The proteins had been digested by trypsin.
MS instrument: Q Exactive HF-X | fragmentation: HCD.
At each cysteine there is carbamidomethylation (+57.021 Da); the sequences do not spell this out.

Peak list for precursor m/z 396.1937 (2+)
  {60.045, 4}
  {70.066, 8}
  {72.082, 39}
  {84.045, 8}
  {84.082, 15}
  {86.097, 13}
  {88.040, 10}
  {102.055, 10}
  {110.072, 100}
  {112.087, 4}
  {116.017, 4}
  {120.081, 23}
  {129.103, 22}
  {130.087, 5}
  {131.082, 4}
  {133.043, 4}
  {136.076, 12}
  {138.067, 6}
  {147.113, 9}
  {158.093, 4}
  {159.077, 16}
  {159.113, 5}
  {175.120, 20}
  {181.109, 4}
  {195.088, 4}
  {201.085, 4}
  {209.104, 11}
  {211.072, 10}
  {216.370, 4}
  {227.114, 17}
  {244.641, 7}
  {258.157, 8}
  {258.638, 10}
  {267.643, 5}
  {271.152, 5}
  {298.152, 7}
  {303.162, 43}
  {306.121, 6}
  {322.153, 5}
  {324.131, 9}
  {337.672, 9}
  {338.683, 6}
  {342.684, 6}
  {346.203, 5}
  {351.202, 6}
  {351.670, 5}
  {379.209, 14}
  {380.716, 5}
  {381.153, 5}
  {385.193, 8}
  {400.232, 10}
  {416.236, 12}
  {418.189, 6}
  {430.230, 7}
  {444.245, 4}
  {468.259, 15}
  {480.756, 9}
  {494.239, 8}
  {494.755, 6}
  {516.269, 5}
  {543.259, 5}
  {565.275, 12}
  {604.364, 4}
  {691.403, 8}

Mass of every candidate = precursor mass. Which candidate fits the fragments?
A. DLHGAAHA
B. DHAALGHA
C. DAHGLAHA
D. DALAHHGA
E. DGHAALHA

C, which is DAHGLAHA.

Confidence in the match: secure
Peaks accounted for:
86.097: imm. L/I
88.040: a1
110.072: imm. H
159.077: a2
209.104: y2-H2O
227.114: y2
298.152: y3
303.162: y6++
306.121: b3-H2O
324.131: b3
338.683: y7++
351.670: b7++
379.209: AHGL internal
381.153: b4
468.259: y5
494.239: b5
565.275: b6